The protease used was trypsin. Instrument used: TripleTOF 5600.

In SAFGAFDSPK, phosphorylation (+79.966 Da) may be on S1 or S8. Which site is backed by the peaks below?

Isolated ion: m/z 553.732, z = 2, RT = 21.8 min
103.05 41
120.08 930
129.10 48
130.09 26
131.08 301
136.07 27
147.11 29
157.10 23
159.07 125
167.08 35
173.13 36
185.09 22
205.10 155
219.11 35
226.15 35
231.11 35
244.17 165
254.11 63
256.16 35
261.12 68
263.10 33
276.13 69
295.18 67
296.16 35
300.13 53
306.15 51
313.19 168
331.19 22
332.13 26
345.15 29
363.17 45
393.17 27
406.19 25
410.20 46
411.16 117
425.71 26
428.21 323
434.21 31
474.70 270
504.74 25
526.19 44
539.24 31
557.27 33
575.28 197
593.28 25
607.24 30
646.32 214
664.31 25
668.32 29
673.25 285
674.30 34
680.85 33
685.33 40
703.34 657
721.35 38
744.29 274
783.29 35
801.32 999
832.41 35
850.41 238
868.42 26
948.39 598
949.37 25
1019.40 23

Judged by y5 at 673.25, y7 at 801.32 and y8 at 948.39, the fit is to S8 and not to S1. The site is S8, that is, SAFGAFDS[Phospho]PK.

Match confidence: 99%
Fragment assignments:
801.32 y7
120.08 imm. F
703.34 y7-98
948.39 y8
428.21 y4-98
131.08 a2
673.25 y5
744.29 y6
474.70 y8^2
850.41 y8-98
646.32 y6-98
575.28 y5-98
313.19 y3-98
244.17 y2
205.10 int. FG
159.07 b2
411.16 y3
276.13 int. AFG
306.15 b3
129.10 y1-18
363.17 b4
526.19 y4
219.11 int. AF
226.15 y2-18
263.10 int. FD
434.21 b5
345.15 b4-18
425.71 y8-98^2
130.09 y1-17
504.74 precursor-98^2
1019.40 y9